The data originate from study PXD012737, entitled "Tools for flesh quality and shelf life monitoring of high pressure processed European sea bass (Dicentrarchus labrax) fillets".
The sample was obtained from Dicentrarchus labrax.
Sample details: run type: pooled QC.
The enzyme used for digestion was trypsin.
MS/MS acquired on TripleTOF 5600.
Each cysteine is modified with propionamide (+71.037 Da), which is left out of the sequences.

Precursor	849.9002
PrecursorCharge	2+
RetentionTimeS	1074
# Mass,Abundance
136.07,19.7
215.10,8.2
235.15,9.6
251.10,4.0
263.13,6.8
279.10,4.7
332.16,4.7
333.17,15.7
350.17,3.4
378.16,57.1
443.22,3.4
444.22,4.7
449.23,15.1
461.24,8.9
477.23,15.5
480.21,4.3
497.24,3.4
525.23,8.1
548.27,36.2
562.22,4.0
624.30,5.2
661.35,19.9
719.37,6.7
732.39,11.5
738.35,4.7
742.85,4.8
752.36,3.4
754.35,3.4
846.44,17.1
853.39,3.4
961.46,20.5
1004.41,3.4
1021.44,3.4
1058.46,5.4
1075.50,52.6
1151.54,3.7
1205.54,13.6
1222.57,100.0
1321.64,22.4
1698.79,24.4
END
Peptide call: VDYVFNDNALSQGEK [almost certain]
PTMs: none
Molecular formula: C74H111N19O27
Theoretical neutral mass: 1697.7897 Da
Bonds covered: 11 of 14
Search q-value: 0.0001
Peak identities: 1222.57 (y11), 378.16 (b3), 1075.50 (y10), 548.27 (y5), 1698.79 (parent), 1321.64 (y12), 961.46 (y9), 661.35 (y6), 136.07 (imm Y), 846.44 (y8), 333.17 (y3), 477.23 (b4), 1205.54 (y11-NH3), 732.39 (y7), 461.24 (y4), 215.10 (b2), 525.23 (internal-DYVF), 1058.46 (y10-NH3), 624.30 (b5), 742.85 (y13++), 738.35 (b6), 1151.54 (b10), 350.17 (a3), 443.22 (y4-H2O), 853.39 (b7), 1021.44 (b9-NH3)